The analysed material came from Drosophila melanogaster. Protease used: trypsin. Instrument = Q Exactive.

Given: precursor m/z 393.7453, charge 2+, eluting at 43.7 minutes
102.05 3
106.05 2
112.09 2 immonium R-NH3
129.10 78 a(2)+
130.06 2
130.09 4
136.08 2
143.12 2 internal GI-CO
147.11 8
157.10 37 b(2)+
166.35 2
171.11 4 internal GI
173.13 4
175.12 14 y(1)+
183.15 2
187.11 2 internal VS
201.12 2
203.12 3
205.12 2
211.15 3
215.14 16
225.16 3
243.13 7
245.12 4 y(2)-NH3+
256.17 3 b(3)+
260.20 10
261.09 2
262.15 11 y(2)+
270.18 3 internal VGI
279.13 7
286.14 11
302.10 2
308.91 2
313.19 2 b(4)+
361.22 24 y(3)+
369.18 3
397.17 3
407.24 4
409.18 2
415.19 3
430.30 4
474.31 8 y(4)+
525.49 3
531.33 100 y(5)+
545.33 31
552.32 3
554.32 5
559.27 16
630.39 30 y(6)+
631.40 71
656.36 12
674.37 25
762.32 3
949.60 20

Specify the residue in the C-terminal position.
That is arginine (R).

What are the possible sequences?
* GVVGIVSR (almost certain)

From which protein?
Succinate--CoA ligase [ADP/GDP-forming] subunit alpha, mitochondrial (Scsalpha2, Q9VDW7), residues 177 to 184; it is shared, with other genes numbering 1.

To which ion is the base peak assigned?
You are looking at y(5)+ at m/z 531.33, which corresponds to the last 5 residues (GIVSR), charge 1+.

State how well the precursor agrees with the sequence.
That is an error of +0.1 ppm, since the calculated m/z is 393.7452.